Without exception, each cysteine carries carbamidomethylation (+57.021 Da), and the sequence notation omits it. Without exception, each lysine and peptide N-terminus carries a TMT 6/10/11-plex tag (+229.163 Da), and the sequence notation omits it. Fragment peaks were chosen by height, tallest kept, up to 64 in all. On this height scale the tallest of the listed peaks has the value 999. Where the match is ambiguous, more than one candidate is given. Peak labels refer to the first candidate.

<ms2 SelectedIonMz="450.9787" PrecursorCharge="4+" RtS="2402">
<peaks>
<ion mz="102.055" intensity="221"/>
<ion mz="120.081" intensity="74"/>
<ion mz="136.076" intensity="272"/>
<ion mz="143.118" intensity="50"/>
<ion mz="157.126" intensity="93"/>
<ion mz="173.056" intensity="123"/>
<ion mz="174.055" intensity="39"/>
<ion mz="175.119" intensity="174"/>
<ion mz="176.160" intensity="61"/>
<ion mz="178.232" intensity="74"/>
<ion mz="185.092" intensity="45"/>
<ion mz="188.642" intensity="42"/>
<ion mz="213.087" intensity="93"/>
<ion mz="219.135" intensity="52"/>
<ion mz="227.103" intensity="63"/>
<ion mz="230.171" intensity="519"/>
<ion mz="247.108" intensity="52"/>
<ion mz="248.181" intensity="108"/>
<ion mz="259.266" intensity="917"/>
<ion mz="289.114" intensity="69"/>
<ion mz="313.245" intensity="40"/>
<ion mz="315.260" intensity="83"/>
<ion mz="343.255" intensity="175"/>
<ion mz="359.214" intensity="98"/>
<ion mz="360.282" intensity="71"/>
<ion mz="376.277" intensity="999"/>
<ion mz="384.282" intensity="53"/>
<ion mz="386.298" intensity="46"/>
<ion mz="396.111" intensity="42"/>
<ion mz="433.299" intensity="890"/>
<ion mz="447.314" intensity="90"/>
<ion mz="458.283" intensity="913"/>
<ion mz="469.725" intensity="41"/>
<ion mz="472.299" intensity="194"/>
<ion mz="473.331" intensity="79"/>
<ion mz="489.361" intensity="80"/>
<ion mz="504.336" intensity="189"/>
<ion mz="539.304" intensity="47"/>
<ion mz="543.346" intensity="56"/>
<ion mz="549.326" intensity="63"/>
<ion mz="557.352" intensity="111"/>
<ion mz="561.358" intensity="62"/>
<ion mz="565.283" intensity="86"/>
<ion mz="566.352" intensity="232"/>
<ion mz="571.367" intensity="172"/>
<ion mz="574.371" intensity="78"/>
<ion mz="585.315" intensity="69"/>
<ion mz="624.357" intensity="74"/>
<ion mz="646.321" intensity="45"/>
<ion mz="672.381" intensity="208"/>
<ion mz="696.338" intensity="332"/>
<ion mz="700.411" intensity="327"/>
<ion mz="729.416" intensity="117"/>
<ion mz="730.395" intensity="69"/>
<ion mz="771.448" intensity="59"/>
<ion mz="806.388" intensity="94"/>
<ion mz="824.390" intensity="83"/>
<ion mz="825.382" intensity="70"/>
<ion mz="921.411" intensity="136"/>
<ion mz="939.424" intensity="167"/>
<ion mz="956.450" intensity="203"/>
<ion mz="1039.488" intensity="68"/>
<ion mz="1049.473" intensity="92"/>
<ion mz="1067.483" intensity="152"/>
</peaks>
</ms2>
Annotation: y1 +K at 376.277 | y1++ at 188.642 | y2 +G at 433.299 | y3 +A at 504.336 | b1 +I at 343.255 | b2 +D at 458.283 | b3 +V at 557.352 | b4 +D(al) at 696.338 | b5 +E at 825.382 | b6 +N at 939.424 | b7 +Q at 1067.483 | b6-H2O at 921.411 | b7-H2O at 1049.473 | a1 at 315.260 | a7 at 1039.488 | E immonium at 102.055 | intact tag at 230.171
Potential peptides: {"IDVDENQETAGK with an aluminium ion in place of three protons (+23.958 Da) (unlocalised)": "90%"}
Organism: Bacillus subtilis

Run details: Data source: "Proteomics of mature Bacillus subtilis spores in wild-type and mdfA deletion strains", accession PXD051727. The biological material was derived from Bacillus subtilis PY79. Recorded for this sample: strain: PY79; material: mature spores; extract: high pH reversed-phase peptide fraction; fraction: 1. Digestion of the proteins employed trypsin. The mass spectrometer was Orbitrap Fusion.